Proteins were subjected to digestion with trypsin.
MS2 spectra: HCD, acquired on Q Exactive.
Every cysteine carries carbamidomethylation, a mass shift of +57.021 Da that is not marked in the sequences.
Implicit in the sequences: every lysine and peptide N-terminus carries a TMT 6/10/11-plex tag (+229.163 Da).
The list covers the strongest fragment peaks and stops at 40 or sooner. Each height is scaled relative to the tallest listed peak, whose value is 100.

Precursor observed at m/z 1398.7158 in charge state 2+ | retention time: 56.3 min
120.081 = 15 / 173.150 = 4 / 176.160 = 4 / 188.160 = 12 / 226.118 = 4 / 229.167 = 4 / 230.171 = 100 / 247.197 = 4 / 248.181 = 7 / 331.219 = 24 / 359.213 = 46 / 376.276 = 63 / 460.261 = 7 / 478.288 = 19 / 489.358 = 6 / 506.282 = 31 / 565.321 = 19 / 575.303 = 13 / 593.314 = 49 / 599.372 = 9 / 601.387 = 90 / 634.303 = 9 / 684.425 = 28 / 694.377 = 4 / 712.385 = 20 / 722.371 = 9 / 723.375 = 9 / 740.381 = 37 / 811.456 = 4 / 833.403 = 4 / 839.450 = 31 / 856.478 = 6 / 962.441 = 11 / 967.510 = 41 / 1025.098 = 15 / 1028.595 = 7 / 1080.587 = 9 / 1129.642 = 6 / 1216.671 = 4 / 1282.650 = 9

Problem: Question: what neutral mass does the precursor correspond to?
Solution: First m/z − 1.00728, then × 2: 2795.417 Da.

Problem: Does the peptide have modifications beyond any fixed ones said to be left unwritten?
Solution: Yes, the peptide bears oxidation on M18.

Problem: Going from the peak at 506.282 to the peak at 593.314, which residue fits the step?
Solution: With a residue mass of 87.032, serine (S) matches the gap of 87.032.

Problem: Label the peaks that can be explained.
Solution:
ion	m/z
y1	376.28
y3	601.39
y11++	722.37
b1	359.21
b2	506.28
b3	593.31
b4	740.38
b5	839.45
b6	967.51
b7	1080.59
b9	1282.65
y4-CH4SO	684.43
y8-CH4SO	1028.60
y9-CH4SO	1129.64
y10-CH4SO	1216.67
b3-H2O	575.30
a1	331.22
a2	478.29
a3	565.32
a4	712.39
a5	811.46
int PQ	226.12
immonium F	120.08
whole tag	230.17

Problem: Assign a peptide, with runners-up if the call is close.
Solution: EFSFVQLSDAYSTGSSLM(ox)PQK
Conf.: 0.99

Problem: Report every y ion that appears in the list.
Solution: y1, y3 and y11.